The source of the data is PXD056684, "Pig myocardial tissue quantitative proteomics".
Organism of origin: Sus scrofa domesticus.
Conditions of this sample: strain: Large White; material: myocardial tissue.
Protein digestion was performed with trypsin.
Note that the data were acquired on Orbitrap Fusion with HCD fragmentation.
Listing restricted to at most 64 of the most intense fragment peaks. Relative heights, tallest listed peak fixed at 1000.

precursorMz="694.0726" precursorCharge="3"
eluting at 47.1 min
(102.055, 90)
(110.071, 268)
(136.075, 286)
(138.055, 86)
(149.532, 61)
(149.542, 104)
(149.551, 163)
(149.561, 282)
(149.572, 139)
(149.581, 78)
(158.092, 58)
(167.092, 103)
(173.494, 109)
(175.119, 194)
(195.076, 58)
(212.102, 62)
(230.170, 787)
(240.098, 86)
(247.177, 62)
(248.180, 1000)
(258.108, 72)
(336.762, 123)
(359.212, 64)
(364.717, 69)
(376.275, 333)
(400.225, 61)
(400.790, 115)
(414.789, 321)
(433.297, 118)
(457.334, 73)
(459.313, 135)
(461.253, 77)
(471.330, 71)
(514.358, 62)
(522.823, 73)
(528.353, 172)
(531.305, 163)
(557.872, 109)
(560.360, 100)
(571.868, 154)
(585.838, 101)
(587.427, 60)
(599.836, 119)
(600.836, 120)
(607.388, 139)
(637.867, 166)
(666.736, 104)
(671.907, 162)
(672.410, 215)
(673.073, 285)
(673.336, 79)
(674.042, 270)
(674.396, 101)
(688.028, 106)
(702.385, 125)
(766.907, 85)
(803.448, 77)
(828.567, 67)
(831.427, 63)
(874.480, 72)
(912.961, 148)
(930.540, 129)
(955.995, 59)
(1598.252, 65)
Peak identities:
m/z 376.28: y1
m/z 587.43: b1
m/z 828.57: b3
m/z 414.79: b3(2+)
m/z 471.33: b4(2+)
m/z 528.35: b5(2+)
m/z 571.87: b6(2+)
m/z 607.39: b7(2+)
m/z 671.91: b8(2+)
m/z 459.31: y2-CH4SO
m/z 560.36: y3-CH4SO
m/z 803.45: y5-CH4SO
m/z 874.48: y6-CH4SO
m/z 102.06: E immonium
m/z 230.17: whole tag
m/z 672.41: b8(2+) iso1
Match: (tmt)-K(tmt)IQINSAENTM(ox)K(tmt)
Confidence: 99%
Formula: C81[13C]12H161N20[15N]3O27S
Precursor neutral mass: 2079.196 Da